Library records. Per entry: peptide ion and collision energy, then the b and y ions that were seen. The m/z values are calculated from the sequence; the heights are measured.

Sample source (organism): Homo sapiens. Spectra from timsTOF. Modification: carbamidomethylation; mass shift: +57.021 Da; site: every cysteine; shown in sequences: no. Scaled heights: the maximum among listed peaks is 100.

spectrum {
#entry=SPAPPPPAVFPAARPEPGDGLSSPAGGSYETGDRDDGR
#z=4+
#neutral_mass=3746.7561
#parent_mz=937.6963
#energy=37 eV
mass=347.167, height=87.8 y3+
mass=353.182, height=100.0 b4+
mass=450.235, height=64.5 b5+
mass=715.377, height=97.8 b8+
mass=948.920, height=87.8 y19++
}

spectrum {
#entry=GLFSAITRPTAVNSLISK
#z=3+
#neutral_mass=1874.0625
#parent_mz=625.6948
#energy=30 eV
mass=234.145, height=23.1 y2+
mass=318.181, height=18.7 b3+
mass=347.229, height=27.7 y3+
mass=405.213, height=10.1 b4+
mass=476.250, height=8.0 b5+
mass=589.334, height=12.7 b6+
mass=593.351, height=12.2 y11++
mass=643.875, height=50.0 y12++
mass=661.388, height=14.5 y6+
mass=690.382, height=13.5 b7+
mass=700.417, height=90.9 y13++
mass=735.936, height=53.9 y14++
mass=760.456, height=9.6 y7+
mass=779.452, height=100.0 y15++
mass=846.483, height=23.3 b8+
mass=852.986, height=29.3 y16++
mass=932.541, height=18.9 y9+
mass=1029.594, height=17.4 y10+
mass=1115.621, height=8.0 b11+
}

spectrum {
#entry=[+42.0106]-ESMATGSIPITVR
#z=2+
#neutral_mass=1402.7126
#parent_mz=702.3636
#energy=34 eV
mass=259.092, height=76.1 b2+
mass=274.187, height=38.0 y2+
mass=375.235, height=62.7 y3+
mass=390.133, height=88.7 b3+
mass=461.170, height=55.6 b4+
mass=562.218, height=35.2 b5+
mass=585.372, height=100.0 y5+
mass=698.456, height=40.8 y6+
mass=706.271, height=48.6 b7+
mass=785.488, height=47.9 y7+
mass=819.355, height=42.3 b8+
mass=842.509, height=48.6 y8+
mass=943.557, height=92.2 y9+
mass=1014.594, height=58.4 y10+
mass=1029.492, height=56.3 b10+
mass=1145.635, height=73.2 y11+
}

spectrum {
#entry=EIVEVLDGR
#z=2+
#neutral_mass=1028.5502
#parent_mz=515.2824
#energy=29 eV
mass=232.140, height=27.6 y2+
mass=243.134, height=14.6 b2+
mass=342.202, height=31.5 b3+
mass=347.167, height=17.7 y3+
mass=460.251, height=44.5 y4+
mass=471.245, height=16.5 b4+
mass=559.320, height=38.4 y5+
mass=688.362, height=100.0 y6+
mass=787.431, height=70.7 y7+
mass=900.515, height=13.6 y8+
}

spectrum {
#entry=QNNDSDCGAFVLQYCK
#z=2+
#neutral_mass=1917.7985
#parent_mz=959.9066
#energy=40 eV
mass=307.143, height=57.2 y2+
mass=598.265, height=58.7 y4+
mass=674.238, height=21.0 b6+
mass=711.349, height=100.0 y5+
mass=810.418, height=65.2 y6+
mass=957.486, height=52.2 y7+
mass=962.327, height=42.0 b9+
mass=1028.523, height=48.6 y8+
}

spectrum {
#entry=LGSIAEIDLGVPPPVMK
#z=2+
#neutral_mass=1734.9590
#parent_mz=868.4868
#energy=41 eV
mass=278.153, height=25.8 y2+
mass=371.229, height=50.3 b4+
mass=442.266, height=30.2 b5+
mass=474.274, height=18.0 y4+
mass=571.309, height=19.5 b6+
mass=571.327, height=50.0 y5+
mass=668.380, height=100.0 y6+
mass=684.393, height=16.2 b7+
mass=767.448, height=13.2 y7+
mass=799.420, height=42.5 b8+
mass=824.470, height=65.6 y8+
mass=912.504, height=32.6 b9+
mass=937.554, height=14.1 y9+
mass=969.525, height=27.9 b10+
mass=1052.581, height=23.7 y10+
mass=1068.594, height=40.1 b11+
mass=1165.646, height=19.5 b12+
mass=1165.665, height=30.5 y11+
mass=1262.699, height=18.3 b13+
mass=1294.708, height=40.1 y12+
mass=1365.745, height=14.4 y13+
}

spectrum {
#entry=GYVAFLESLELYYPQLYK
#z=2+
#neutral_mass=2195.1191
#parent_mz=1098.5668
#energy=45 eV
mass=310.176, height=52.9 y2+
mass=320.160, height=54.3 b3+
mass=538.266, height=36.2 b5+
mass=648.372, height=72.5 y5+
mass=651.350, height=28.3 b6+
mass=780.393, height=100.0 b7+
mass=811.435, height=43.5 y6+
mass=867.425, height=37.7 b8+
mass=974.498, height=84.8 y7+
mass=1087.582, height=43.5 y8+
mass=1109.551, height=39.1 b10+
mass=1216.625, height=93.5 y9+
mass=1222.635, height=37.7 b11+
mass=1329.709, height=34.8 y10+
mass=1545.784, height=64.5 y12+
}

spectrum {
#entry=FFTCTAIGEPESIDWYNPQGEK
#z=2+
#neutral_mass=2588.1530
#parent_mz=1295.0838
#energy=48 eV
mass=556.222, height=66.7 b4+
mass=558.288, height=100.0 y5+
mass=657.270, height=86.8 b5+
mass=672.331, height=30.6 y6+
mass=728.307, height=61.1 b6+
mass=835.394, height=58.3 y7+
mass=841.391, height=80.6 b7+
mass=898.413, height=65.3 b8+
mass=1021.474, height=29.2 y8+
mass=1027.455, height=45.1 b9+
mass=1136.501, height=35.4 y9+
mass=1253.551, height=22.9 b11+
mass=1336.617, height=38.9 y11+
mass=1453.667, height=33.3 b13+
mass=1562.712, height=27.1 y13+
}

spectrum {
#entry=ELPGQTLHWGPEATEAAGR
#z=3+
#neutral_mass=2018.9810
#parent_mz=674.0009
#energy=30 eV
mass=243.134, height=51.6 b2+
mass=572.773, height=71.7 y11++
mass=641.302, height=100.0 y12++
mass=675.342, height=63.6 y7+
mass=748.368, height=68.5 y14++
mass=840.908, height=28.3 y16++
mass=889.434, height=72.3 y17++
mass=901.437, height=23.9 y9+
mass=945.977, height=63.6 y18++
mass=958.459, height=42.4 y10+
mass=1144.538, height=34.2 y11+
mass=1216.611, height=25.0 b11+
mass=1416.691, height=24.5 b13+
}

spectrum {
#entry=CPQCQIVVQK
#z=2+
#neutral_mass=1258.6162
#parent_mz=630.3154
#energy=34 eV
mass=275.171, height=41.5 y2+
mass=386.149, height=48.3 b3+
mass=473.308, height=96.6 y4+
mass=586.392, height=37.4 y5+
mass=674.238, height=100.0 b5+
mass=714.451, height=29.9 y6+
mass=874.482, height=30.6 y7+
mass=886.391, height=58.5 b7+
mass=985.459, height=38.1 b8+
mass=1002.540, height=22.4 y8+
mass=1099.593, height=73.5 y9+
}